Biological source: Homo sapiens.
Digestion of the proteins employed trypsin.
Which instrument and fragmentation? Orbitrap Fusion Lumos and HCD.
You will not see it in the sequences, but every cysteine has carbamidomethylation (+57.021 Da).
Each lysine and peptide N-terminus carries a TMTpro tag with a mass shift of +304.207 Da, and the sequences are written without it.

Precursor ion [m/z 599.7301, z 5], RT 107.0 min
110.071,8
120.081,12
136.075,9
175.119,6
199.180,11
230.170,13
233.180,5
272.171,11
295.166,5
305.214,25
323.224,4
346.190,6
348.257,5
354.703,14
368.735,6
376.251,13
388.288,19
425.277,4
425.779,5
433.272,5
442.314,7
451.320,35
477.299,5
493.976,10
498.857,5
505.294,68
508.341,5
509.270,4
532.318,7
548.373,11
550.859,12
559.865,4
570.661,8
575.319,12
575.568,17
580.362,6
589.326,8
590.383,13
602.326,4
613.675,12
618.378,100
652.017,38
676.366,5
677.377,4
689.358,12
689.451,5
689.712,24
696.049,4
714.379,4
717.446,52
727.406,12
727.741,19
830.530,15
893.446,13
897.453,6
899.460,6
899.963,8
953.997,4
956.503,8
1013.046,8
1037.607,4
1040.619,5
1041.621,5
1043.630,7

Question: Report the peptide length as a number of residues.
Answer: Peptide length = 17 residues.

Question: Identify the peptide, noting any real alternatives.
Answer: AELVLIDEDDEKS(ph)LREK (near certain)

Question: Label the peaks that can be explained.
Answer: {"305.21": "tag ion", "348.26": "a(1)", "368.74": "y(3) 2+", "376.25": "b(1)", "425.28": "y(4) 2+", "451.32": "y(1)", "477.30": "a(2)", "505.29": "b(2)", "580.36": "y(2)", "590.38": "a(3)", "618.38": "b(3)", "677.38": "DEK internal", "689.45": "a(4)", "717.45": "b(4)", "830.53": "b(5)"}

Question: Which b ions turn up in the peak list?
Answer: b1, b2, b3, b4 and b5.